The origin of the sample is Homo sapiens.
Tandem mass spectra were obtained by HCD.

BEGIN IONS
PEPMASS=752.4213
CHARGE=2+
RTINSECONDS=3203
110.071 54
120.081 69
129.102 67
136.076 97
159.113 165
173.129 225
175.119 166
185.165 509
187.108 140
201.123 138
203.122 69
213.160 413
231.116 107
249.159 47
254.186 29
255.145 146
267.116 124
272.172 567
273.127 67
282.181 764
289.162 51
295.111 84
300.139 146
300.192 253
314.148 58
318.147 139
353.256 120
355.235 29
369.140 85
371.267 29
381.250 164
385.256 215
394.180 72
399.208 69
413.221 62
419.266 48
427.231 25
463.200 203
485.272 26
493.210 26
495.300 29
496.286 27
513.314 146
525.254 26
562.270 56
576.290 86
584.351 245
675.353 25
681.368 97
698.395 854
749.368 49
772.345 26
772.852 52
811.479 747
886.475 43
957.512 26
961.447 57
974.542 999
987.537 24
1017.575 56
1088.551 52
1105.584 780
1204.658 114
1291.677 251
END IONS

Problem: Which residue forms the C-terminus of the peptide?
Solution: R, arginine.

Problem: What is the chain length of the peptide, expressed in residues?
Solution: Length: 13 residues.

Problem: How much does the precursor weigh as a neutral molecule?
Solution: 1502.828 Da, which is the difference m/z − 1.00728 multiplied by 2.

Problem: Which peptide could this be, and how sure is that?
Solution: VLSVMYINAQLPR (high, 99%)

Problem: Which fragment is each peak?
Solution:
175.119 → y1+
272.172 → y2+
385.256 → y3+
513.314 → y4+
584.351 → y5+
698.395 → y6+
811.479 → y7+
974.542 → y8+
1105.584 → y9+
1204.658 → y10+
1291.677 → y11+
213.160 → b2+
300.192 → b3+
255.145 → y2-NH3+
495.300 → y4-H2O+
496.286 → y4-NH3+
681.368 → y6-NH3+
957.512 → y8-NH3+
1088.551 → y9-NH3+
282.181 → b3-H2O+
381.250 → b4-H2O+
675.353 → b6-H2O+
185.165 → a2+
159.113 → internal SV-CO
173.129 → internal LS-CO
187.108 → internal SV
201.123 → internal LS
203.122 → internal VM-CO
231.116 → internal VM
267.116 → internal MY-CO
295.111 → internal MY
300.139 → internal SVM-H2O
314.148 → internal NAQ
318.147 → internal SVM
394.180 → internal VMY
427.231 → internal INAQ
136.076 → Imm-Y

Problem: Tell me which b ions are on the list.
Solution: b2 and b3.

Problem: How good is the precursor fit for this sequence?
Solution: The computed m/z is 752.4212; the error is therefore +0.1 ppm.